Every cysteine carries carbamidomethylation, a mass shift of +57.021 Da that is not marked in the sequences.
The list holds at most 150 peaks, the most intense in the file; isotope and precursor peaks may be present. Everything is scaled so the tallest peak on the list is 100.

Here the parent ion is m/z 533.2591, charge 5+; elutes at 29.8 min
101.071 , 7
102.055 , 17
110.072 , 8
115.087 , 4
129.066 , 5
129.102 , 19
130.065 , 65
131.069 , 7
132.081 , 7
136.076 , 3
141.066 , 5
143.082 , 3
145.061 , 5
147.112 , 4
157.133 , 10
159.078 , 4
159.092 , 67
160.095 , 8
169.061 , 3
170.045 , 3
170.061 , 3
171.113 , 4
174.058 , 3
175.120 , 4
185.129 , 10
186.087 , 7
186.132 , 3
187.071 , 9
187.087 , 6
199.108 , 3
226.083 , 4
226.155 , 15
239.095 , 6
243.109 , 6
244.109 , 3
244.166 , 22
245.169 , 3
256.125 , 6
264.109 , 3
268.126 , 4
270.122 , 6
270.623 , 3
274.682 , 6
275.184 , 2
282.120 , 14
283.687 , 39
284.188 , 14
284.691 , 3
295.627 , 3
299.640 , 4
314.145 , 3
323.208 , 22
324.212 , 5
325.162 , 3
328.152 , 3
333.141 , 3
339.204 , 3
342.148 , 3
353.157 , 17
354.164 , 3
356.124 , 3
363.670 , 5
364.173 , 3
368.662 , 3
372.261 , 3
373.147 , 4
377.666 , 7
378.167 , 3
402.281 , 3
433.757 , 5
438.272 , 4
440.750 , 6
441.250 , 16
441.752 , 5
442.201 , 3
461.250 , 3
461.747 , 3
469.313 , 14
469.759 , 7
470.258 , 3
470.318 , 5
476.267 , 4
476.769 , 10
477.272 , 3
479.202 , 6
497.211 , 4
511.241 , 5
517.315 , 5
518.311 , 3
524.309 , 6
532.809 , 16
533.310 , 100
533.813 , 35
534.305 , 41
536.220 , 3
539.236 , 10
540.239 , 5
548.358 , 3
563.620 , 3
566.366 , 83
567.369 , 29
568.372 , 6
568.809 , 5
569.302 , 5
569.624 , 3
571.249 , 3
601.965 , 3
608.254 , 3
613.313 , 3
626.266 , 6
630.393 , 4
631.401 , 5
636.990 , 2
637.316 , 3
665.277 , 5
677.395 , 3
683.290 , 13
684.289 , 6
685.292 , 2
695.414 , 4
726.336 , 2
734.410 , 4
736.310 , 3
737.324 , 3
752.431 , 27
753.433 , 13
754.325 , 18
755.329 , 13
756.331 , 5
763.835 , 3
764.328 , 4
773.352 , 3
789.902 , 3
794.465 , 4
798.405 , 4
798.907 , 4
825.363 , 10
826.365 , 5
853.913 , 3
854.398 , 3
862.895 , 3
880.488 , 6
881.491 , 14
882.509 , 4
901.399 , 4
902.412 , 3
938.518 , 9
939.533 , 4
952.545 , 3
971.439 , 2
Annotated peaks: 147.112 y1 +K, 244.166 y2 +P, 372.261 y3 +K, 469.313 y4 +P, 566.366 y5 +P, 283.687 y5++, 695.414 y6 +E, 752.431 y7 +G, 938.518 y8 +W, 469.759 y8++, 568.809 y10++ +PT, 798.405 y14++, 613.313 y16+++ +NQ, 636.990 y17+++ +A, 145.061 b2 +SG, 282.120 b3 +H, 353.157 b4 +A, 539.236 b5 +W, 270.122 b5++, 626.266 b6 +S, 683.290 b7 +G, 342.148 b7++, 754.325 b8 +A, 377.666 b8++, 825.363 b9 +A, 763.835 b15++, 129.102 y1-H2O, 226.155 y2-H2O, 677.395 y6-H2O, 339.204 y6-H2O++, 461.250 y8-NH3++, 264.109 b3-H2O, 608.254 b6-H2O, 665.277 b7-H2O, 333.141 b7-H2O++, 736.310 b8-H2O, 368.662 b8-H2O++, 325.162 a4, 511.241 a5, 726.336 a8, 115.087 int(AA-CO), 129.066 int(GA), 143.082 int(AA), 159.078 int(GE-CO), 169.061 int(GE-H2O), 171.113 int(PT-CO), 186.087 int(AN), 187.071 int(GE), 199.108 int(PT), 243.109 int(NQ), 244.109 int(WG), 314.145 int(ANQ), 323.208 int(PPK), 571.249 int(PTWGE), 101.071 Q immonium, 102.055 E immonium, 110.072 H immonium, 159.092 W immonium, 160.095 W immonium isotope, 245.169 y2 isotope, 270.623 b5++ isotope, 284.188 y5++ isotope, 284.691 y5++ 2nd isotope, 324.212 int(PPK) isotope, 378.167 b8++ isotope, 461.747 y8-NH3++ isotope, 470.258 y8++ isotope, 470.318 y4 isotope, 540.239 b5 isotope, 567.369 y5 isotope, 568.372 y5 2nd isotope, 684.289 b7 isotope, 685.292 b7 2nd isotope, 753.433 y7 isotope, 755.329 b8 isotope, 756.331 b8 2nd isotope, 798.907 y14++ isotope, 826.365 b9 isotope
Candidate peptides:
1. SGHAWSGAANQEDKSPTWGEPPKPK - 99%
Chemical formula: C117H172N34O38 | Calculated monoisotopic mass: 2661.2572 Da | Error: +0.7 ppm | Bonds covered: 18 of 24 | Order not fixed by the main ion series: S1-G2, N10-Q11, E12-S15, P16-T17

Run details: The origin of the sample is Homo sapiens. Experimental condition: strain: HEK293T; medium: DMEM with 10% fetal calf serum and 2 mM glutamine; method: Q Exactive, HCD, label-free. The protein sample was treated with trypsin for digestion. Method used for fragmentation: HCD.